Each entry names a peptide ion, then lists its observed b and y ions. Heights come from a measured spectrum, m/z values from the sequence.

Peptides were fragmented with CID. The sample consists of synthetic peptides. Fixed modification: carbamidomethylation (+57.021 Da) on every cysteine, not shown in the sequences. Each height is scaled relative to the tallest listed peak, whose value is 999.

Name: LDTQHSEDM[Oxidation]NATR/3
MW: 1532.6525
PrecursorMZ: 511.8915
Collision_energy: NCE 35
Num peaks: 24
229.118 160 b_2
276.167 90 y_2
304.645 30 y_5^2+
330.166 20 b_3
347.204 80 y_3
362.158 40 y_6^2+
406.183 20 b_7^2+
426.679 30 y_7^2+
461.247 170 y_4
463.696 60 b_8^2+
470.195 70 y_8^2+
537.214 60 b_9^2+
538.725 110 y_9^2+
594.235 80 b_10^2+
595.283 40 b_5
602.754 40 y_10^2+
608.282 50 y_5
629.754 20 b_11^2+
653.278 999 y_11^2+
680.278 10 b_12^2+
710.792 420 y_12^2+
723.309 50 y_6
811.358 30 b_7
926.385 20 b_8

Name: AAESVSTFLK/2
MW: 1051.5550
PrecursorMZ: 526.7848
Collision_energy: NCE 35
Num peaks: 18
260.197 55 y_2
272.124 132 b_3
298.176 22 y_5^2+
347.710 55 y_6^2+
359.156 121 b_4
407.265 99 y_3
455.748 340 y_8^2+
458.225 329 b_5
491.266 44 y_9^2+
508.313 318 y_4
545.257 77 b_6
595.345 999 y_5
646.304 22 b_7
694.413 285 y_6
781.445 560 y_7
793.373 33 b_8
906.457 143 b_9
910.488 406 y_8

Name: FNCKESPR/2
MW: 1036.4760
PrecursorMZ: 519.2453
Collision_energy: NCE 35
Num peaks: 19
175.119 71 y_1
244.627 18 y_4^2+
262.119 107 b_2
272.172 125 y_2
275.626 36 b_4^2+
359.204 339 y_3
383.663 54 b_6^2+
388.690 446 y_6^2+
422.149 161 b_3
432.189 54 b_7^2+
445.711 428 y_7^2+
488.246 999 y_4
550.244 54 b_4
616.341 357 y_5
679.287 214 b_5
766.319 54 b_6
776.372 357 y_6
863.372 54 b_7
890.415 18 y_7